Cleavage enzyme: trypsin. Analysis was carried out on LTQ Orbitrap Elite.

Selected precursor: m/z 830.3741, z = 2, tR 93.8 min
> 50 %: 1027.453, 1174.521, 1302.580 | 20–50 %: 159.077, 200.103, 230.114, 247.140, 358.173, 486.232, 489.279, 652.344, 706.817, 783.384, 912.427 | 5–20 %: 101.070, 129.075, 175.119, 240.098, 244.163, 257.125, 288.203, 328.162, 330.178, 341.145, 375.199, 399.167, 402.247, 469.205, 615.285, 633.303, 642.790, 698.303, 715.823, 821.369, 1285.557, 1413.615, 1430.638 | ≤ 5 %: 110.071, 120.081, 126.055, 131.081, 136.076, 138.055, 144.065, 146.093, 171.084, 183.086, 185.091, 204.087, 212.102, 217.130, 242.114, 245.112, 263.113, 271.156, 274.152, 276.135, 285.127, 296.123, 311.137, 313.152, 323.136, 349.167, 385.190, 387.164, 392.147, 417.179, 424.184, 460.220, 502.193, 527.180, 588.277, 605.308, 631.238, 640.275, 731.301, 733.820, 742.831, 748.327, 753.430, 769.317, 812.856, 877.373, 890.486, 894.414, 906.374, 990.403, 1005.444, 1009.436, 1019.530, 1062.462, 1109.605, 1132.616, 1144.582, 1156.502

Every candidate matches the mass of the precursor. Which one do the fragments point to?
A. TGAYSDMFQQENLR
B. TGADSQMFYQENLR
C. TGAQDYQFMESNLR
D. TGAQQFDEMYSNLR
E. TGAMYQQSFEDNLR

D, that is, TGAQQFDEMYSNLR. Ion matches (b and y): 7 for A, 7 for B, 10 for C, 19 for D and 7 for E.

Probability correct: 0.99
Fragment assignments: y9 at 1174.521, y8 at 1027.453, y10 at 1302.580, b4 at 358.173, y5 at 652.344, y4 at 489.279, y7 at 912.427, y11-H2O 2+ at 706.817, y6 at 783.384, b3 at 230.114, b2 at 159.077, b5 at 486.232, internal AQ at 200.103, internal QQ at 257.125, y10-NH3 at 1285.557, parent-H2O 2+ at 821.369, y1 at 175.119, Q immonium at 101.070, b5-NH3 at 469.205, y3 at 402.247, y11-NH3 at 1413.615, y10-H2O 2+ at 642.790, b6 at 633.303, a4 at 330.178, b4-NH3 at 341.145, y2 at 288.203, internal AQQ at 328.162, b6-H2O at 615.285, y11 at 1430.638, y11 2+ at 715.823, y12-NH3 2+ at 742.831, b7 at 748.327, y8-H2O at 1009.436, b3-H2O at 212.102, b8 at 877.373, y7-H2O at 894.414, y9-H2O at 1156.502, F immonium at 120.081, b7-NH3 at 731.301, a2 at 131.081, a6 at 605.308, internal FDE at 392.147, b9-H2O at 990.403, internal QF at 276.135, Y immonium at 136.076